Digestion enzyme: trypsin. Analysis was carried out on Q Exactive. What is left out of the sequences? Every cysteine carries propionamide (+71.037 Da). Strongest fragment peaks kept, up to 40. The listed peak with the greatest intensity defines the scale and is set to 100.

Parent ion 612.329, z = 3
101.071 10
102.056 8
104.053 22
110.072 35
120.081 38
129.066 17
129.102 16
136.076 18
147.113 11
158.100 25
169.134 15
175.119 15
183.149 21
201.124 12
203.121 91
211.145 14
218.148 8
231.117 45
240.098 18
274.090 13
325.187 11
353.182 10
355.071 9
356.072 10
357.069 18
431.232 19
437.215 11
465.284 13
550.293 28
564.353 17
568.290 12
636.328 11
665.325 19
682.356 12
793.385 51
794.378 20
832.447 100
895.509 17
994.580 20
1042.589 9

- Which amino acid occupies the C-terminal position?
  R, that is, arginine.

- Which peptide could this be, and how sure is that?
  #1 HELGLDQPLPVQFWR | 0.99

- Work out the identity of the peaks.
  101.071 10 imm(Q)
102.056 8 imm(E)
104.053 22 ?
110.072 35 imm(H)
120.081 38 imm(F)
129.066 17 ?
129.102 16 ?
136.076 18 ?
147.113 11 ?
158.100 25 ?
169.134 15 ?
175.119 15 y1+
183.149 21 ?
201.124 12 ?
203.121 91 ?
211.145 14 ?
218.148 8 ?
231.117 45 ?
240.098 18 ?
274.090 13 ?
325.187 11 PVQ internal
353.182 10 ?
355.071 9 ?
356.072 10 ?
357.069 18 ?
431.232 19 ?
437.215 11 b4+
465.284 13 ?
550.293 28 b5+
564.353 17 ?
568.290 12 ?
636.328 11 y4+
665.325 19 b6+
682.356 12 ?
793.385 51 b7+
794.378 20 ?
832.447 100 y6+
895.509 17 ?
994.580 20 ?
1042.589 9 y8+

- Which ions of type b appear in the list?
  b4, b5, b6 and b7.